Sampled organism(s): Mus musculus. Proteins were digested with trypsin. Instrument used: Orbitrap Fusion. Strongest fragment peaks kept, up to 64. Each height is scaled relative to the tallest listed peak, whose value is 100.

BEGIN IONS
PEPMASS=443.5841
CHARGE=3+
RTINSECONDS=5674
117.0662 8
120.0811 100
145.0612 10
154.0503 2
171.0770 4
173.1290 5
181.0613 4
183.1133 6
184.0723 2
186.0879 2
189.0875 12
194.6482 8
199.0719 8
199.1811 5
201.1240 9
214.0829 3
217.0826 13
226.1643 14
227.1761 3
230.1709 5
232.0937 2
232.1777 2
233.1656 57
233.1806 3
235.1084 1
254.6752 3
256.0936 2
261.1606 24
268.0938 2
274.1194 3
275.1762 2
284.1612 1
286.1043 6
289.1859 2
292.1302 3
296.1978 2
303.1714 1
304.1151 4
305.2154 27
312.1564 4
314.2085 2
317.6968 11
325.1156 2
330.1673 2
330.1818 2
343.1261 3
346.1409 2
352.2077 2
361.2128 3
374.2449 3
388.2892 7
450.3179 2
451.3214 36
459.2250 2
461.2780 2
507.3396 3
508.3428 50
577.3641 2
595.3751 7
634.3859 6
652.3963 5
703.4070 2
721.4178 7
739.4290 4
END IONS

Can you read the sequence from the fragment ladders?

From precursor m/z 443.5841 and charge 3+, the neutral mass comes to 1327.730 Da.

From the C-terminus, the y series, with water plus one proton (19.018) as its origin:
y1 451.3214: +432.3036 = K(+304.21)
y2 508.3428: +57.0214 = G
y3 595.3751: +87.0323 = S
y4 652.3963: +57.0212 = G
y5 739.4290: +87.0327 = S
Going from the last y ion to the whole peptide (MH+): 589.31 = a stretch of undetermined residues

In the b series, reading runs from the N-terminus and begins at a proton (1.007):
b2 261.1606: +260.1533 = perhaps F + L/I (order unknown)
b3 374.2449: +113.0843 = L/I
b4 461.2780: +87.0331 = S

Joining the ladders at b 461.2780 and y 739.4290: 129.04 = E

These singly charged ions give only part of the sequence: <260.1533>LSESGSGK(+304.21). Mass does not tell L from I, so L stands for either.

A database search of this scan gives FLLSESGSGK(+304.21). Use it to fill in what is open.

FL weighs 260.152, for the gap of 260.1533.
Its calculated mass is 1327.731 Da, and the precursor gives 1327.730.

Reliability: 99%
Ions assigned: 451.3214 is y1 +K(+304.21) | 226.1643 is y1 2+ | 508.3428 is y2 +G | 254.6752 is y2 2+ | 595.3751 is y3 +S | 652.3963 is y4 +G | 739.4290 is y5 +S | 261.1606 is b2 +FL | 374.2449 is b3 +L | 461.2780 is b4 +S | 577.3641 is y3-H2O | 289.1859 is y3-H2O 2+ | 634.3859 is y4-H2O | 317.6968 is y4-H2O 2+ | 721.4178 is y5-H2O | 361.2128 is y5-H2O 2+ | 233.1656 is a2 | 117.0662 is SG-CO internal | 145.0612 is SG internal | 173.1290 is LS-CO internal | 183.1133 is LS-H2O internal | 189.0875 is SE-CO internal | 199.0719 is SE-H2O internal | 199.1811 is LL-CO internal | 201.1240 is LS internal | 214.0829 is SGS-H2O internal | 217.0826 is SE internal | 227.1761 is LL internal | 232.0937 is SGS internal | 286.1043 is SES-H2O internal | 296.1978 is LLS-H2O internal | 304.1151 is SES internal | 312.1564 is LSE-H2O internal | 314.2085 is LLS internal | 330.1673 is LSE internal | 120.0811 is Imm-F | 305.2154 is tag ion